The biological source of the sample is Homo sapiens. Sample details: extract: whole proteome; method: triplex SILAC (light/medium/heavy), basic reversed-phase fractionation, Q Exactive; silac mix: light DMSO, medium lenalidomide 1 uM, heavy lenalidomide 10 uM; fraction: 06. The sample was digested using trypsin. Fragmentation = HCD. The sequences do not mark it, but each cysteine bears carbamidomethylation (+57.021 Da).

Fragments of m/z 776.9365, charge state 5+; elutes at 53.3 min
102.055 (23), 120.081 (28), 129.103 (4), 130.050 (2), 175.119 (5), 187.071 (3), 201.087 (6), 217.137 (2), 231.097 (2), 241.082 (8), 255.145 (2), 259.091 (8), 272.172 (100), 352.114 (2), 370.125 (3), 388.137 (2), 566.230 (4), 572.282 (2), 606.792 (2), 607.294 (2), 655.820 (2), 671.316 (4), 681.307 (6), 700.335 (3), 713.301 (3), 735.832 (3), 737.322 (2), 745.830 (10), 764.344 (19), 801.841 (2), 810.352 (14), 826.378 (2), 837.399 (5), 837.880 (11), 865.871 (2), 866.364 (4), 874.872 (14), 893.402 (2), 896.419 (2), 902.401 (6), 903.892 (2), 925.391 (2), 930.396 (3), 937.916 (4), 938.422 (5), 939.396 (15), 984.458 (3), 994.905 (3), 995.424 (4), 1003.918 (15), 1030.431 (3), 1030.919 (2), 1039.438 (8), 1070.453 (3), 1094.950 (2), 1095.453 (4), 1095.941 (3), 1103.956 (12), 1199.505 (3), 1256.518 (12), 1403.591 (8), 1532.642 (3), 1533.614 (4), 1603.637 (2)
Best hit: KSSVMRENENGEEEEEEAEFGEEDLFHQQGDPR
Match confidence: 99%
Not ruled out: none
Chemical formula: C159H238N46O66S
Calculated monoisotopic mass: 3879.6402 Da
Bond coverage: 18 of 32
Source protein: Lamin-B2 (LMNB2, Q03252)
Protein positions: 579-611
Species: Homo sapiens
Measured neutral mass: 3879.646 Da
Order not shown by the fragments: K1-E12, D24-L25, Q29-D31
Peak labels: Imm-E = 102.055; Imm-F = 120.081; y(1) = 175.119; int GE = 187.071; int EA = 201.087; int EE-CO = 231.097; int EE-H2O = 241.082; y(2)-NH3 = 255.145; int EE = 259.091; y(2) = 272.172; int EEE-H2O = 370.125; int EEE = 388.137; y(5) = 572.282; y(10)^2+ = 606.792; y(10)^2+ 13C = 607.294; y(11)^2+ = 671.316; b(12)^2+ = 681.307; y(6) = 700.335; y(12)^2+ = 735.832; b(13)-NH3^2+ = 737.322; b(13)^2+ = 745.830; y(13)^2+ = 764.344; b(14)-NH3^2+ = 801.841; b(14)^2+ = 810.352; y(7) = 837.399; y(14)^2+ = 837.880; b(15)-H2O^2+ = 865.871; b(15)-NH3^2+ = 866.364; b(15)^2+ = 874.872; y(15)-H2O^2+ = 893.402; y(15)^2+ = 902.401; b(16)-H2O^2+ = 930.396; y(16)^2+ = 937.916; y(16)^2+ 13C = 938.422; b(16)^2+ = 939.396; y(8) = 984.458; b(17)-H2O^2+ = 994.905; b(17)^2+ = 1003.918; b(18)-H2O^2+ = 1030.431; b(18)-NH3^2+ = 1030.919; b(18)^2+ = 1039.438; b(19)-H2O^2+ = 1094.950; b(19)-NH3^2+ = 1095.453; b(19)^2+ = 1103.956